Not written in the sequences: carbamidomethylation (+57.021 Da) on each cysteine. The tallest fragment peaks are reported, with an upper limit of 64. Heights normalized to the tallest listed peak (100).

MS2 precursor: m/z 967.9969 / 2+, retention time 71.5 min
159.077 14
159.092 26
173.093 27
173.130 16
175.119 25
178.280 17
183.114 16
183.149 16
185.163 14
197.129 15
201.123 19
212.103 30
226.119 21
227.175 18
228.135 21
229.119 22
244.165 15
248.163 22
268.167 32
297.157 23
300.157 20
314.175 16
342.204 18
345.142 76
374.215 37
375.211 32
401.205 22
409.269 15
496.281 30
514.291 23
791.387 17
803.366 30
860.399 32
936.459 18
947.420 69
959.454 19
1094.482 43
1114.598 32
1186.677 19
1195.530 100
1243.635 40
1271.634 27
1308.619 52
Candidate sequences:
  LTALDLLTFSGAENDAQR [firm]
Formula: C83H135N23O30; Theoretical neutral mass: 1933.9745 Da; Precursor mass error: +2.4 ppm; Matched intensity: 57%; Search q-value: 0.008; Measured neutral mass: 1933.979 Da
What each peak is: 173.093 (int TA); 175.119 (y1); 197.129 (b2-H2O); 201.123 (int LD-CO); 227.175 (int LL); 229.119 (int LD); 268.167 (b3-H2O); 300.157 (int ALD); 342.204 (int LDL); 345.142 (int SGAE); 374.215 (y3); 401.205 (int TALD); 496.281 (b5-H2O); 514.291 (b5); 803.366 (y7); 947.420 (y9); 1094.482 (y10); 1195.530 (y11); 1308.619 (y12)

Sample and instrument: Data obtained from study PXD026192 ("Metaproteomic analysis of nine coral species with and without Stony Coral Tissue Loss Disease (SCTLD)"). Recorded for this sample: organism: Diploria labyrinthiformis; material: coral nubbin (tissue with skeleton). The sample was digested using trypsin. Measurements were performed with Orbitrap Fusion Lumos as the instrument.